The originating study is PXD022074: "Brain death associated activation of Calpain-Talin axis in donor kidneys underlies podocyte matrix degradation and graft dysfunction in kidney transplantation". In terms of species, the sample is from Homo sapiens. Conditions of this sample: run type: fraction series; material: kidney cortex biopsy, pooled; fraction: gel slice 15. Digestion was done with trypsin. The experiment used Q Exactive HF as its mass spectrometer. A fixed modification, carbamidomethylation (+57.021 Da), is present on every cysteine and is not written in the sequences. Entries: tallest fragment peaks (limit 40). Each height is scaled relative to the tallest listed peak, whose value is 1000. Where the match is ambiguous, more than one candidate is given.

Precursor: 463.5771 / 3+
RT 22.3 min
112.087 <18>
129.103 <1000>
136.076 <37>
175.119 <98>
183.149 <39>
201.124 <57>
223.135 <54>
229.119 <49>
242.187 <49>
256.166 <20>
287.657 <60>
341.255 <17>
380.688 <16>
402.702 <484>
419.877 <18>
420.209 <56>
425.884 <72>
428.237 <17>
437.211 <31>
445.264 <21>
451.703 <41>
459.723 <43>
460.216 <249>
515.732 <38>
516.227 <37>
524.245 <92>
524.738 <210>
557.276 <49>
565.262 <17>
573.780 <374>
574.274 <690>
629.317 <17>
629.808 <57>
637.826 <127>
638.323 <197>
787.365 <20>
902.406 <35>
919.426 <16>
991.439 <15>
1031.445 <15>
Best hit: IKVEN(+0.98)TEENRR 99%
Modified residues: deamidation on N5
Chemical formula: C56H97N19O22
Precursor error: +2.8 ppm
Bonds covered: 8 of 10
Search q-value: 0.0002
Protein: Fructose-bisphosphate aldolase B (ALDOB, P05062)
Residues: 47-57
Organism: Homo sapiens
Matched peaks:
y9^2+	574.274
y6^2+	402.702
y7^2+	460.216
y8^2+	524.738
y10^2+	638.323
y1	175.119
y10^3+	425.884
y4^2+	287.657
internal VE-CO	201.124
y10-NH3^2+	629.808
y3^2+	223.135
internal VE	229.119
y4-NH3	557.276
b2	242.187
y7-NH3^2+	451.703
y8-H2O^2+	515.732
y8-NH3^2+	516.227
y7-NH3	902.406
y3	445.264
y6-NH3	787.365
R-NH3 immonium	112.087
y9-H2O^2+	565.262
b3	341.255
y3-NH3	428.237
y10-H2O^2+	629.317
y7	919.426
y8-NH3	1031.445